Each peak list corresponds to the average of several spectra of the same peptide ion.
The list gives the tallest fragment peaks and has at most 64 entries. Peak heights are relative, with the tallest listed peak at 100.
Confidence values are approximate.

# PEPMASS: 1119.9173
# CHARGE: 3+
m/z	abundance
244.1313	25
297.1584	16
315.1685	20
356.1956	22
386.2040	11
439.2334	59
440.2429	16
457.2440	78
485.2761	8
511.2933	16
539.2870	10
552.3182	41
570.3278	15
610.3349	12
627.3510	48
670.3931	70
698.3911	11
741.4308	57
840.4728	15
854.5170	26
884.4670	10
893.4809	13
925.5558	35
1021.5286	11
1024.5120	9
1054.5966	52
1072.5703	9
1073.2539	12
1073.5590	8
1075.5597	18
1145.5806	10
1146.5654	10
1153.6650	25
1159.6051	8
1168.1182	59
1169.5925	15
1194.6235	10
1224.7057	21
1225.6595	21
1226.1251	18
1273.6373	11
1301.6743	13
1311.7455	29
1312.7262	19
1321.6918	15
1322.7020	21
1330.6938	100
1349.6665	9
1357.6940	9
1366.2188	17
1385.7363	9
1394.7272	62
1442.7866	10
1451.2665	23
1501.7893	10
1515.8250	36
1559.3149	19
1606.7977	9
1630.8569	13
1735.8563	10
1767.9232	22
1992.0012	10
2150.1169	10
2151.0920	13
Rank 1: QLNGEGMRELLQQPGYIQAGYSLLNAPVAAR (toss-up); GSELDRVLGLELGADDYLPKPFNDRELVAR (long shot)
Peak identities (top candidate):
698.3911: y(7)
1501.7893: y(28)^2+
356.1956: b(3)
1330.6938: b(24)^2+
1606.7977: y(30)-NH3^2+
1321.6918: b(24)-H2O^2+

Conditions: The sample material stems from Escherichia coli. The fragmentation method was HCD.